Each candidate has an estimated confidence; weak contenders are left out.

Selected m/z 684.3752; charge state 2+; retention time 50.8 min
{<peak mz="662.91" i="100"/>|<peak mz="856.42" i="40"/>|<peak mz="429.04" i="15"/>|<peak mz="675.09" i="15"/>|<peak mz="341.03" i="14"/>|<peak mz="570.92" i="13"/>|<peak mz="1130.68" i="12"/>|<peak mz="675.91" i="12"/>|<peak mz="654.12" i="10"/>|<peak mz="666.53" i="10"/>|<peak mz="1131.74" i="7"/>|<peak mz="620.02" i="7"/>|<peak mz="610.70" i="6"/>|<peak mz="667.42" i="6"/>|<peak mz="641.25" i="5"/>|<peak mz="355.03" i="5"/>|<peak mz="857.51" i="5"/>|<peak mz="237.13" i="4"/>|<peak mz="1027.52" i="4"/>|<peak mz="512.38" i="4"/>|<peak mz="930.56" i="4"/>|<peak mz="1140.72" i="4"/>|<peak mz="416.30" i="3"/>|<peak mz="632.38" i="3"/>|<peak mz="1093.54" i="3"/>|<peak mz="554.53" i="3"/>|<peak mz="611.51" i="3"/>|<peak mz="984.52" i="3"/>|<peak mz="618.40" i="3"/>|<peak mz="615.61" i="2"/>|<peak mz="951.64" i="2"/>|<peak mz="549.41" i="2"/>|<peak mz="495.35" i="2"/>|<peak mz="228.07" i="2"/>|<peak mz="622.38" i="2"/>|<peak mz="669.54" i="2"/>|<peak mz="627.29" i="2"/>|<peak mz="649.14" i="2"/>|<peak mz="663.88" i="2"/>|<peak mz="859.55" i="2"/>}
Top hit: NILK(+43.01)PHFAEQK (prob. 0.90)
Modifications: carbamylation on K4; Precursor error: +0.1 ppm; Intensity explained: 36%; Cleavages seen: 4 of 10; Organism: Bacillus subtilis; Precursor neutral mass: 1366.736 Da; Stretches of unproven order: N1-I2, P5-E9, Q10-K11
Assignments:
{<peak mz="662.91" i="100"/> ?|<peak mz="856.42" i="40"/> y7|<peak mz="429.04" i="15"/> y7++|<peak mz="675.09" i="15"/> prec-H2O++|<peak mz="341.03" i="14"/> b3|<peak mz="570.92" i="13"/> y9++|<peak mz="1130.68" i="12"/> ?|<peak mz="675.91" i="12"/> ?|<peak mz="654.12" i="10"/> ?|<peak mz="666.53" i="10"/> ?|<peak mz="1131.74" i="7"/> ?|<peak mz="620.02" i="7"/> ?|<peak mz="610.70" i="6"/> ?|<peak mz="667.42" i="6"/> ?|<peak mz="641.25" i="5"/> ?|<peak mz="355.03" i="5"/> ?|<peak mz="857.51" i="5"/> y7 isotope|<peak mz="237.13" i="4"/> ?|<peak mz="1027.52" i="4"/> y8|<peak mz="512.38" i="4"/> b4|<peak mz="930.56" i="4"/> ?|<peak mz="1140.72" i="4"/> y9|<peak mz="416.30" i="3"/> ?|<peak mz="632.38" i="3"/> ?|<peak mz="1093.54" i="3"/> b9|<peak mz="554.53" i="3"/> ?|<peak mz="611.51" i="3"/> ?|<peak mz="984.52" i="3"/> ?|<peak mz="618.40" i="3"/> y10-H2O++|<peak mz="615.61" i="2"/> ?|<peak mz="951.64" i="2"/> ?|<peak mz="549.41" i="2"/> ?|<peak mz="495.35" i="2"/> b4-NH3|<peak mz="228.07" i="2"/> b2|<peak mz="622.38" i="2"/> ?|<peak mz="669.54" i="2"/> ?|<peak mz="627.29" i="2"/> ?|<peak mz="649.14" i="2"/> ?|<peak mz="663.88" i="2"/> ?|<peak mz="859.55" i="2"/> ?}

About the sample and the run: Sample organism: Bacillus subtilis subsp. subtilis str. 168. The digesting enzyme was trypsin. The data were collected using CID fragmentation. Low-resolution MS/MS; allow 0.5 m/z on fragment masses.